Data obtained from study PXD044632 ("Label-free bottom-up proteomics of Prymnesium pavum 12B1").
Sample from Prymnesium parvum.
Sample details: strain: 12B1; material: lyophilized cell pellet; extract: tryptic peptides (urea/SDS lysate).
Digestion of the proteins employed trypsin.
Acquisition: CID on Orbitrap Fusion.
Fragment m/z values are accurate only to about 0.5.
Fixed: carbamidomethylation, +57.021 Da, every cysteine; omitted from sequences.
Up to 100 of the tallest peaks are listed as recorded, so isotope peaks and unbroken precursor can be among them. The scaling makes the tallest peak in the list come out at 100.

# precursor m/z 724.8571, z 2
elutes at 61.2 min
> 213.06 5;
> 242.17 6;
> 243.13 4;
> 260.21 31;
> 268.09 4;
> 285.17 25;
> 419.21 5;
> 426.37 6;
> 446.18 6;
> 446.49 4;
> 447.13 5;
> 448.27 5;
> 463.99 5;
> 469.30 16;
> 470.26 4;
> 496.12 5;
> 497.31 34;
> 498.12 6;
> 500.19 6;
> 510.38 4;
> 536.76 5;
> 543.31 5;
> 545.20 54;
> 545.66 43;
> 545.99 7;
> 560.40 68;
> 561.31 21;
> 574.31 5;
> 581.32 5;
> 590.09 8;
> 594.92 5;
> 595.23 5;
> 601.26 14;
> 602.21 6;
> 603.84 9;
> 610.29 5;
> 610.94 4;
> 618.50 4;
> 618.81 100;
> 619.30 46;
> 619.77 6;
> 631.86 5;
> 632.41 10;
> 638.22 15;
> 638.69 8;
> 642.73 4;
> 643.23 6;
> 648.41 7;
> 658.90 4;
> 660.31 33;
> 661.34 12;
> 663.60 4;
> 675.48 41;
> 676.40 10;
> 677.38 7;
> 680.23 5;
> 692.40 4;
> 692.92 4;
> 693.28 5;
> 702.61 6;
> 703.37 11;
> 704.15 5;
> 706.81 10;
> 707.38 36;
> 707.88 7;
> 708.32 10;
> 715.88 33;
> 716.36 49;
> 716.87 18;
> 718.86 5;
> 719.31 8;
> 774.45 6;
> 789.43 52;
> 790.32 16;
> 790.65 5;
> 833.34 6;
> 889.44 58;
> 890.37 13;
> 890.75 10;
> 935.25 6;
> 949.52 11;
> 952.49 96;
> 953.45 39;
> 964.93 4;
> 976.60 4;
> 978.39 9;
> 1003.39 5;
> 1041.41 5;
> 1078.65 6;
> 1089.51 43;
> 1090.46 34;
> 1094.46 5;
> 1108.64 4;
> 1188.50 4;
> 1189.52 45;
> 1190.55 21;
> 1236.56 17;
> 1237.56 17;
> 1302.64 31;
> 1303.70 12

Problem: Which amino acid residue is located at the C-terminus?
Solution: It is lysine (K).

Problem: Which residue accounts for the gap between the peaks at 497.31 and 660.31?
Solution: Gap 163.00: tyrosine (Y), residue mass 163.06.

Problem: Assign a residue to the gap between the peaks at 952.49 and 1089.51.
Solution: Gap of 137.02 observed, consistent with residue mass 137.06 for histidine (H).

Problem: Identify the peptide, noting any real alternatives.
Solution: VLFHYNDNGELK - confident

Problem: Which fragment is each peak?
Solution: {"242.17": "y2-H2O", "260.21": "y2", "446.18": "y4", "469.30": "a4", "497.31": "b4", "498.12": "b4 isotope", "543.31": "y5-NH3", "545.20": "y9(2+)", "560.40": "y5", "561.31": "y5 isotope", "618.81": "y10(2+)", "632.41": "a5", "660.31": "b5", "661.34": "b5 isotope", "675.48": "y6 or y11(2+)", "716.36": "p-H2O(2+)", "774.45": "b6", "789.43": "y7", "790.32": "y7 isotope", "889.44": "b7", "890.37": "b7 isotope", "952.49": "y8", "953.45": "y8 isotope", "1003.39": "b8", "1089.51": "y9", "1090.46": "y9 isotope", "1189.52": "b10", "1190.55": "b10 isotope", "1236.56": "y10", "1302.64": "b11", "1303.70": "b11 isotope"}

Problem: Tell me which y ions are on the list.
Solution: y2, y4, y5, y7, y8, y9 and y10.

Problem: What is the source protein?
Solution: inorganic diphosphatase (AB1Y20_020116, A0AB34JWA3), residues 258 to 269.

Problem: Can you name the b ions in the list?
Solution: b4, b5, b6, b7, b8, b10 and b11.